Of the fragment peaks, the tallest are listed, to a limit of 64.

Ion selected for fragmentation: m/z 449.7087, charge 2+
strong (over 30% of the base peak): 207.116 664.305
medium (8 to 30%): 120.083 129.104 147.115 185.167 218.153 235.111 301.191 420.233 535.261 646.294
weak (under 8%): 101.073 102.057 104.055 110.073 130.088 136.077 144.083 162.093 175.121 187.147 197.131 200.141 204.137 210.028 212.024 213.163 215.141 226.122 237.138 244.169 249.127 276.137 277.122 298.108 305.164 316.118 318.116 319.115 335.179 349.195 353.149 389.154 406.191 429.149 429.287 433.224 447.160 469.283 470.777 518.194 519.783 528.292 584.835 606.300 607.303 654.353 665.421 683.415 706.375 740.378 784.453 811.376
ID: SFEDAMAK (confidence 99%)
Chemical formula: C38H59N9O14S
Mass error: +14.0 ppm
Cleavages seen: 7 of 7
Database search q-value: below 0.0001
Protein match: Bacterial archaeo-eukaryotic release factor family 6 domain-containing protein (KIJ12_08685, A0A9Q3SZV1)
Measured neutral mass: 897.403 Da
Stretches of unproven order: none
Matched peaks: 147.115 = y1, 218.153 = y2, 349.195 = y3, 420.233 = y4, 535.261 = y5, 664.305 = y6, 811.376 = y7, 406.191 = y7^2, 235.111 = b2, 129.104 = y1-H2O, 130.088 = y1-NH3, 200.141 = y2-H2O, 646.294 = y6-H2O, 207.116 = a2, 249.127 = FE-CO internal, 277.122 = FE internal, 298.108 = EDA-H2O internal, 316.118 = EDA internal, 318.116 = DAM internal, 389.154 = DAMA internal, 447.160 = EDAM internal, 102.057 = immonium E, 104.055 = immonium M, 120.083 = immonium F

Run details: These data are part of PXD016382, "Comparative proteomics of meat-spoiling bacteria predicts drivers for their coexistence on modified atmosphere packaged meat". Conditions of this sample: material: bacterial cells; medium: meat simulation medium; time: exponential growth phase. Digestion enzyme: trypsin. Acquired on Q Exactive HF-X with HCD.